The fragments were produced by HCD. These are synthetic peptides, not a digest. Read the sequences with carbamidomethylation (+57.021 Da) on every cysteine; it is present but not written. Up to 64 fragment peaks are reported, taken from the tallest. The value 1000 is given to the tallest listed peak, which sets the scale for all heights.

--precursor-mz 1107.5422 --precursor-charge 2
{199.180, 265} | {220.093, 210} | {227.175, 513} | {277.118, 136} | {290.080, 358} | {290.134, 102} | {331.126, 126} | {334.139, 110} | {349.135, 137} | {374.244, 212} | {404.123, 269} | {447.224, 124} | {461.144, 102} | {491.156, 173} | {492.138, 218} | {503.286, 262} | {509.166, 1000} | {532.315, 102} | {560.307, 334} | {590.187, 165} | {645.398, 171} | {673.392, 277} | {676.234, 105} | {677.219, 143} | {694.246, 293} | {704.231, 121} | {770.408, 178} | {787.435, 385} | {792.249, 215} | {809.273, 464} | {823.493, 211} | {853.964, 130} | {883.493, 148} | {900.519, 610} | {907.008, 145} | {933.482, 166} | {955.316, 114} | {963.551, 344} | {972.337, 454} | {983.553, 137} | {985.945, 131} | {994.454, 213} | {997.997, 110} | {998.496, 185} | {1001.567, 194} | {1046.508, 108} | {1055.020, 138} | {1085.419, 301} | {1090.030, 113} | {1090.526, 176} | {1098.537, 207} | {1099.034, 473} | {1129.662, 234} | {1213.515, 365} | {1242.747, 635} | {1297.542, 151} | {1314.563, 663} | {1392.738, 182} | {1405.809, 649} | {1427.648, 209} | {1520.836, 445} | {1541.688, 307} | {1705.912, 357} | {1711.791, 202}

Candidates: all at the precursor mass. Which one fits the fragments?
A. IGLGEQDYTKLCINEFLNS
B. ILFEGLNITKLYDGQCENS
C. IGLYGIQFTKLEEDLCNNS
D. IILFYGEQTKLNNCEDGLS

(B)

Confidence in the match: 0.99
Ion assignments:
199.180,a2
220.093,y2
227.175,b2
277.118,int FE
290.080,int CE
331.126,y3-H2O
334.139,int FEG
349.135,y3
374.244,b3
404.123,int CEN
447.224,int LFEG
461.144,int DGQC
491.156,y4-H2O
492.138,y4-NH3
503.286,b4
509.166,y4
532.315,a5
560.307,b5
645.398,a6
673.392,b6
676.234,y6-H2O
677.219,y6-NH3
694.246,y6
770.408,b7-NH3
787.435,b7
792.249,y7-NH3
809.273,y7
883.493,b8-NH3
900.519,b8
933.482,b16++
955.316,y8-NH3
972.337,y8
983.553,b9-H2O
985.945,y17-NH3++
994.454,y17++
997.997,b17++
998.496,b17++ M+1
1001.567,b9
1046.508,b18-NH3++
1055.020,b18++
1085.419,y9
1098.537,parent-H2O++
1099.034,parent-NH3++
1129.662,b10
1213.515,y10
1242.747,b11
1297.542,y11-NH3
1314.563,y11
1405.809,b12
1427.648,y12
1520.836,b13
1541.688,y13
1705.912,b15
1711.791,y15